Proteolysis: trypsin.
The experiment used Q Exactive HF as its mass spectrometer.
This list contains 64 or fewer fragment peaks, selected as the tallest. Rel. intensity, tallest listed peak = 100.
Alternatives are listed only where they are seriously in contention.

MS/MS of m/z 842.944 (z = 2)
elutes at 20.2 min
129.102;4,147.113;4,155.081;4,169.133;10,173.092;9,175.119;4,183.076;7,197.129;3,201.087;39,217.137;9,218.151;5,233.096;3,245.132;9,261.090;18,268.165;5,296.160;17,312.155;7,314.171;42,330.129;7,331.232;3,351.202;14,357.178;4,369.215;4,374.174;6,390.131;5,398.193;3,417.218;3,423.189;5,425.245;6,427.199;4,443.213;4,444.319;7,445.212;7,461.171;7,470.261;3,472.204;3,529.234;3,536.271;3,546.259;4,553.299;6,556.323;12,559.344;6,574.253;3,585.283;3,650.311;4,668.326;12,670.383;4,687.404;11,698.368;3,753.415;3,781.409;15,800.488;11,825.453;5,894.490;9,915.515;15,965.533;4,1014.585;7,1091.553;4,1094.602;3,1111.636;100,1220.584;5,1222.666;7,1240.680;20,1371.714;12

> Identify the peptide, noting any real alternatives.
EALMEPVDIQDLIAK
Est. probability: 0.99

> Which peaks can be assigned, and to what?
1111.64: y10 | 314.17: b3 | 201.09: b2 | 1240.68: y11 | 261.09: int(ME) | 296.16: b3-H2O | 915.52: y8 | 556.32: y10++ | 668.33: int(PVDIQD) | 1371.71: y12 | 800.49: y7 | 687.40: y6 | 169.13: int(PV-CO) | 173.09: a2 | 217.14: int(LM-CO) | 245.13: int(LM) | 445.21: b4 | 312.16: int(PVD) | 183.08: b2-H2O | 1014.59: y9 | 444.32: y4 | 1222.67: y11-H2O | 553.30: int(PVDIQ) | 559.34: y5 | 374.17: int(LME) | 218.15: y2 | 129.10: y1-H2O | 427.20: b4-H2O | 357.18: int(DIQ) | 147.11: y1 | 546.26: a5 | 670.38: y6-NH3 | 233.10: int(ME-CO) | 574.25: b5 | 470.26: int(IQDL) | 197.13: int(PV) | 472.20: int(DIQD) | 331.23: y3 | 417.22: a4 | 1094.60: y10-NH3